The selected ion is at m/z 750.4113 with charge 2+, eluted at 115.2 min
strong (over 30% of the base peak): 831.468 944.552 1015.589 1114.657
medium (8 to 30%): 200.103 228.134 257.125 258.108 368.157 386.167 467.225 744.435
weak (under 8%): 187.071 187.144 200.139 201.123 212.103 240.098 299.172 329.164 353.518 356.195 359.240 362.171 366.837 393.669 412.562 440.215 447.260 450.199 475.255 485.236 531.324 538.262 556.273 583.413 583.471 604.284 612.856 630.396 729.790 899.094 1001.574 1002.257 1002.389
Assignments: [(187.071, "b2"), (200.103, "int. AQ"), (200.139, "int. QV-CO"), (201.123, "int. LS"), (228.134, "int. QV"), (240.098, "b3-H2O"), (257.125, "int. GAQ"), (258.108, "b3"), (299.172, "int. AQV"), (356.195, "int. GAQV"), (359.240, "y3"), (368.157, "b4-H2O"), (386.167, "b4"), (467.225, "b5-H2O"), (485.236, "b5"), (531.324, "y5"), (538.262, "b6-H2O"), (556.273, "b6"), (612.856, "y12-H2O^2+"), (630.396, "y6"), (744.435, "y7"), (831.468, "y8"), (944.552, "y9"), (1015.589, "y10"), (1114.657, "y11")]
Candidate: EGAQVALSNVATAIR - 0.99
Modifications: none | Mass error: -1.5 ppm | Intensity explained: 82% | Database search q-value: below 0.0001 | Source protein: Enoyl-[acyl-carrier-protein] reductase [NADH] (fabI, Q8KFH6) | Protein positions: 37-51 | Observed mass: 1498.808 Da | Order taken from the database: E1-G2, A11-T12, A13-R15

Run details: The sample originates from Chlorobaculum tepidum TLS. Sample details: material: whole cell lysate; time: 40 hours post incubation. The protein sample was treated with trypsin for digestion. The peptide ions were fragmented by HCD.